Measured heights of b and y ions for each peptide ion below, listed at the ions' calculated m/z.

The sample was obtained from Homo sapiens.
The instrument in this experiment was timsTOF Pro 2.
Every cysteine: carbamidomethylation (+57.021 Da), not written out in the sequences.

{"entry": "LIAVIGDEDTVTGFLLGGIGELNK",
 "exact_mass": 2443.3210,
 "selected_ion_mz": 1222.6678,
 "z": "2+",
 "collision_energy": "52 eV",
 "peak_list": [[1318.737, 78, "y13"], [1227.647, 53, "b12"], [1217.689, 49, "y12"], [1160.667, 58, "y11"], [1126.599, 29, "b11"], [1027.531, 30, "b10"], [1013.599, 75, "y10"], [926.483, 33, "b9"], [900.515, 40, "y9"], [811.456, 86, "b8"], [787.431, 92, "y8"], [730.409, 69, "y7"], [682.413, 42, "b7"], [673.388, 81, "y6"], [567.386, 100, "b6"], [560.304, 59, "y5"], [510.365, 59, "b5"], [503.282, 98, "y4"], [397.281, 66, "b4"], [298.213, 64, "b3"]]}

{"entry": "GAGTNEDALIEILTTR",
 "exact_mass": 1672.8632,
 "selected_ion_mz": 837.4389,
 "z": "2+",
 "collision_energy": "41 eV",
 "peak_list": [[1545.812, 4, "y14"], [1488.790, 3, "y13"], [1387.743, 5, "y12"], [1297.663, 3, "b13"], [1273.700, 13, "y11"], [1184.579, 13, "b12"], [1144.657, 40, "y10"], [1071.495, 12, "b11"], [1029.630, 25, "y9"], [958.593, 26, "y8"], [942.453, 7, "b10"], [845.509, 5, "y7"], [829.369, 15, "b9"], [732.425, 100, "y6"], [716.285, 16, "b8"], [645.247, 8, "b7"], [603.382, 16, "y5"], [530.221, 8, "b6"], [490.298, 40, "y4"], [401.178, 6, "b5"], [377.214, 26, "y3"], [287.135, 5, "b4"], [276.167, 9, "y2"]]}

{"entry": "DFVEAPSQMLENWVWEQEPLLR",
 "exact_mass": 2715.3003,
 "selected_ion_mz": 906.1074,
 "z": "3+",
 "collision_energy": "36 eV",
 "peak_list": [[1646.752, 39, "b14"], [1361.604, 17, "b12"], [1247.561, 7, "b11"], [1169.631, 7, "y9"], [1118.519, 25, "b10"], [1113.554, 100, "y18++"], [1078.036, 74, "y17++"], [1070.563, 55, "y8"], [884.484, 82, "y7"], [874.394, 81, "b8"], [856.444, 76, "y13++"], [755.441, 55, "y6"], [746.336, 57, "b7"], [735.380, 73, "y11++"], [678.359, 69, "y10++"], [627.382, 39, "y5"], [585.319, 82, "y9++"], [562.251, 45, "b5"], [535.785, 73, "y8++"], [498.340, 47, "y4"], [491.214, 69, "b4"]]}

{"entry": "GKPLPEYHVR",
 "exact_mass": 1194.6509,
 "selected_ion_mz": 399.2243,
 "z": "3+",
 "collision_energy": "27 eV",
 "peak_list": [[1010.542, 26, "y8"], [913.489, 29, "y7"], [800.405, 100, "y6"], [703.352, 75, "y5"], [622.356, 31, "b6"], [574.310, 66, "y4"], [511.277, 26, "b9++"], [457.248, 13, "y7++"], [411.246, 40, "y3"], [400.706, 70, "y6++"], [396.261, 25, "b4"], [283.176, 30, "b3"], [274.187, 67, "y2"]]}

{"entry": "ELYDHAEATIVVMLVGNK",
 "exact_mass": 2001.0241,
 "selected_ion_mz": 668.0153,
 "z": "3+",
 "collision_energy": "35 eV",
 "peak_list": [[1341.668, 2, "b12"], [1242.600, 6, "b11"], [1143.532, 15, "b10"], [1030.448, 21, "b9"], [972.591, 9, "y9"], [929.400, 36, "b8"], [880.456, 21, "y16++"], [859.507, 32, "y8"], [858.363, 38, "b7"], [760.439, 100, "y7"], [741.411, 22, "y14++"], [729.320, 16, "b6"], [671.338, 21, "b12++"], [661.370, 64, "y6"], [658.283, 21, "b5"], [621.804, 19, "b11++"], [572.269, 16, "b10++"], [530.330, 31, "y5"], [515.727, 23, "b9++"], [430.257, 21, "y8++"], [417.246, 27, "y4"], [380.723, 30, "y7++"], [318.177, 28, "y3"], [261.156, 30, "y2"], [243.134, 24, "b2"]]}

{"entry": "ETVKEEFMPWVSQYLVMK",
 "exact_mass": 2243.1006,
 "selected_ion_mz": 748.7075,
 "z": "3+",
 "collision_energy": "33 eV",
 "peak_list": [[994.455, 23, "b8"], [967.528, 21, "y8"], [868.460, 10, "y7"], [863.415, 32, "b7"], [716.346, 100, "b6"], [653.369, 36, "y5"], [625.834, 82, "y10++"], [546.258, 57, "b9++"], [484.268, 55, "y8++"], [377.222, 31, "y3"]]}

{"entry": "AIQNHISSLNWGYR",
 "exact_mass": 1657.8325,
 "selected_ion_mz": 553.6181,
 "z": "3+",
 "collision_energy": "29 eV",
 "peak_list": [[1095.558, 14, "y9"], [1078.564, 56, "b10"], [982.474, 47, "y8"], [895.442, 49, "y7"], [851.437, 45, "b8"], [764.405, 60, "b7"], [695.326, 62, "y5"], [677.373, 33, "b6"], [616.812, 73, "y10++"], [581.283, 45, "y4"], [564.289, 52, "b5"], [448.225, 14, "y7++"], [426.222, 63, "b8++"], [395.204, 55, "y3"], [338.182, 100, "y2"]]}

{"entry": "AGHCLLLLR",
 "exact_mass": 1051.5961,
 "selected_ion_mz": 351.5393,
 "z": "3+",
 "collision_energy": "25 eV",
 "peak_list": [[787.486, 76, "y6"], [539.240, 76, "b5"], [514.371, 90, "y4"], [426.155, 60, "b4"], [401.287, 64, "y3"], [288.203, 60, "y2"], [266.125, 100, "b3"], [257.689, 8, "y4++"]]}

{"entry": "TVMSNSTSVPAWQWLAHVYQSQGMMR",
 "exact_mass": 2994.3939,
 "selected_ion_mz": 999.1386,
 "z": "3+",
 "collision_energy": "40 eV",
 "peak_list": [[1398.146, 57, "y24++"], [1332.626, 100, "y23++"], [1289.110, 38, "y22++"], [1236.561, 29, "y10"], [1232.089, 48, "y21++"], [1188.572, 40, "y20++"], [1138.049, 58, "y19++"], [1099.502, 18, "y9"], [1094.533, 57, "y18++"], [1080.023, 41, "b19++"], [1075.509, 30, "b11"], [1044.998, 67, "y17++"], [1000.434, 78, "y8"], [996.472, 69, "y16++"], [907.419, 28, "b9"], [867.914, 42, "y14++"], [837.371, 6, "y7"], [808.351, 36, "b8"], [721.319, 56, "b7"], [709.312, 30, "y6"], [622.280, 75, "y5"], [620.271, 51, "b6"], [533.239, 46, "b5"], [494.221, 14, "y4"], [419.196, 66, "b4"], [419.189, 59, "y7++"], [332.164, 69, "b3"]]}

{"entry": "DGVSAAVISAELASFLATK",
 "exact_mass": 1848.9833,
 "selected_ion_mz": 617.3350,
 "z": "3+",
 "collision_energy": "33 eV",
 "peak_list": [[1250.699, 4, "y12"], [1137.615, 23, "y11"], [1050.583, 16, "y10"], [1000.495, 44, "b11"], [979.546, 38, "y9"], [871.452, 19, "b10"], [850.503, 22, "y8"], [800.415, 19, "b9"], [737.419, 100, "y7"], [713.383, 21, "b8"], [666.382, 26, "y6"], [600.299, 27, "b7"], [579.350, 22, "y5"], [501.230, 19, "b6"], [432.282, 53, "y4"], [359.156, 34, "b4"]]}